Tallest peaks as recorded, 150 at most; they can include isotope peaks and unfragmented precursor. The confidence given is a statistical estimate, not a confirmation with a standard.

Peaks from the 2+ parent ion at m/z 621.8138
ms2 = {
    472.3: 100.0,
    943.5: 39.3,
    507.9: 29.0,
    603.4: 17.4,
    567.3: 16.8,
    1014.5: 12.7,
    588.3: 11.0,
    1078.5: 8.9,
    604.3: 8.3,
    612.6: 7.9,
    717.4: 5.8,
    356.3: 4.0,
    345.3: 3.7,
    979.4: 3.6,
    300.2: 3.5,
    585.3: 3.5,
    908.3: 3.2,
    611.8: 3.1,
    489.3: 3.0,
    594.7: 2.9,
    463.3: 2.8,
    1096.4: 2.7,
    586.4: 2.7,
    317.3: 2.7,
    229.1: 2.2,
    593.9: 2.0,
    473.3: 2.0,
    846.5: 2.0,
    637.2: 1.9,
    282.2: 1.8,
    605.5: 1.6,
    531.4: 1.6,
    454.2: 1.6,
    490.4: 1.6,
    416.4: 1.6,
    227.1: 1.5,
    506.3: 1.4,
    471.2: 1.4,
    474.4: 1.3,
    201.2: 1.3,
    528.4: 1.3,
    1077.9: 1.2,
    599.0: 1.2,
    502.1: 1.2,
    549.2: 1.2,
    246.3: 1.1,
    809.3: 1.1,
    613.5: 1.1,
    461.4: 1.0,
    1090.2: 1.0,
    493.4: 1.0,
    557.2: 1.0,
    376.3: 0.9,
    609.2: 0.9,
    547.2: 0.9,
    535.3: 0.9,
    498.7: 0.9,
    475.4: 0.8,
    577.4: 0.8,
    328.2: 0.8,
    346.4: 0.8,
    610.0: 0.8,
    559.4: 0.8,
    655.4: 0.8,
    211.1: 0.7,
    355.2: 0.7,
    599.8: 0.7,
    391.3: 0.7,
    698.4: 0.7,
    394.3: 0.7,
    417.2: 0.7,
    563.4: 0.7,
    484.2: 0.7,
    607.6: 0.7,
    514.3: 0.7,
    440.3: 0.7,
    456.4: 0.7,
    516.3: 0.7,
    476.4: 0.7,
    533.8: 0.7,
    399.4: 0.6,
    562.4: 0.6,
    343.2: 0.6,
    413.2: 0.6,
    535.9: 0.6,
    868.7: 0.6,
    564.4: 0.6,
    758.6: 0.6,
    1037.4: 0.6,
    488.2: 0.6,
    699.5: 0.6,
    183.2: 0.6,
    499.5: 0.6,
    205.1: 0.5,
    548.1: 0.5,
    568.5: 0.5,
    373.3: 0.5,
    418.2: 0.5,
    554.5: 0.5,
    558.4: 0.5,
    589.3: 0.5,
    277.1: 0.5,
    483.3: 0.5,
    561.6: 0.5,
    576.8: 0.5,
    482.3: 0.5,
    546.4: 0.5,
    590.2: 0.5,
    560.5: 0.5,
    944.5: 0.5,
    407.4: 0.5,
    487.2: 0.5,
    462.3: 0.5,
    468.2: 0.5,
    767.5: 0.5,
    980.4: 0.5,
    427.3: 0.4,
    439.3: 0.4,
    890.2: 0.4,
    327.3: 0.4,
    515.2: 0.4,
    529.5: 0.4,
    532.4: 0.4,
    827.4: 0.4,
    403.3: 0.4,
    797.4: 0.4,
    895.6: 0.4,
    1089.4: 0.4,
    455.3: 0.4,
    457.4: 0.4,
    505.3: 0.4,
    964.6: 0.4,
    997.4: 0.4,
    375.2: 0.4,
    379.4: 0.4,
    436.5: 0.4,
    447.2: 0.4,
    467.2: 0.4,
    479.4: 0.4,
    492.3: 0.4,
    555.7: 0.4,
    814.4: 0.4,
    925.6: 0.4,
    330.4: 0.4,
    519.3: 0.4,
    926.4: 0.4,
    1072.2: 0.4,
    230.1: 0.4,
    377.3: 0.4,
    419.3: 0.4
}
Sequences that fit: {"EVAPEEGDVAVK": 0.99}
Mods: none | Elemental formula: C53H87N13O21 | Calculated mass: 1241.6139 Da | Cleavages seen: 6 of 11 | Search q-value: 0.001 | Order taken from the database: E1-V2, P4-E5, G7-V9, A10-V11
Assignments: 317.3 -> y3 | 463.3 -> y9-H2O^2 | 472.3 -> y9^2 | 507.9 -> y10^2 | 588.3 -> y6 | 589.3 -> y6 M+1 | 717.4 -> y7 | 908.3 -> b9-H2O | 943.5 -> y9 | 944.5 -> y9 M+1 | 979.4 -> b10-H2O | 980.4 -> b10-H2O M+1 | 1014.5 -> y10 | 1078.5 -> b11-H2O | 1096.4 -> b11

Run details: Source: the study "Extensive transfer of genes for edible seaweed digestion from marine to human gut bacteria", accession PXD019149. The material is from Bacteroides thetaiotaomicron. Sample details: strain: 3731. Peptides were produced with trypsin as the protease. Instrument: LTQ Orbitrap Classic. MS2 resolution: low (0.5 m/z tolerance).